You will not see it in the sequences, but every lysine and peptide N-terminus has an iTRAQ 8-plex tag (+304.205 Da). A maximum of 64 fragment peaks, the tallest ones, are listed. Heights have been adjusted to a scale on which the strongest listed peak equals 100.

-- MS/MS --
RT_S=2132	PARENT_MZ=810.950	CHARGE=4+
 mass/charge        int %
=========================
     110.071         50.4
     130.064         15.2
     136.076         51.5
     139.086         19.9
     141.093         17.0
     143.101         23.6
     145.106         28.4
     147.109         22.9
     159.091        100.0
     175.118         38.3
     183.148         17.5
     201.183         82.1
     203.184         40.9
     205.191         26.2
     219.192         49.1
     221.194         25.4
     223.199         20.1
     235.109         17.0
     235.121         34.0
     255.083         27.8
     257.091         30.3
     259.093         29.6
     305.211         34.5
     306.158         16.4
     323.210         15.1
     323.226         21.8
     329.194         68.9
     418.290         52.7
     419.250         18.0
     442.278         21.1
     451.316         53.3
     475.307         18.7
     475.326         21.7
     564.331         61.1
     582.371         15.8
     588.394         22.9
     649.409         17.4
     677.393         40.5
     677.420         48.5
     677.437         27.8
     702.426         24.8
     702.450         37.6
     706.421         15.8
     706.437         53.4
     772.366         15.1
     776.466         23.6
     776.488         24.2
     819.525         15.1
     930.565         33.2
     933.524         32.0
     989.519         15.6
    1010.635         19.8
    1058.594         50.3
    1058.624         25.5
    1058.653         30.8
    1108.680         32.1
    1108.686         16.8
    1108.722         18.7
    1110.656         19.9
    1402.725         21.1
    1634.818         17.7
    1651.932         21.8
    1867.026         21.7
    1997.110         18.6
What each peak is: 110.071 (imm H), 159.091 (imm W), 175.118 (y1), 329.194 (y3), 418.290 (b1), 442.278 (y4), 475.326 (b2), 588.394 (b3), 702.450 (b4), 930.565 (b6), 933.524 (y14++), 1058.624 (b7), 1108.686 (y7), 1651.932 (y12), 1997.110 (y15)
First choice: LGLNLDQWMTIQSAEQPHKIPGR
Assignment confidence: confident, 99%
Modified residues: only the fixed ones
Explained intensity: 29%
Bonds covered: 13 of 22
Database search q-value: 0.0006
Protein: NADH dehydrogenase [ubiquinone] iron-sulfur protein 5 (NDUFS5, A0ABI8AEE7)
Protein positions: 82-104

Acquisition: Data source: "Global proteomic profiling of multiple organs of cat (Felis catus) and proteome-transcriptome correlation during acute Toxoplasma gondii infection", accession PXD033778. The analysed material came from Felis catus. The sample: time: 7 days post-infection. Digestion: trypsin. Data were collected on TripleTOF 5600.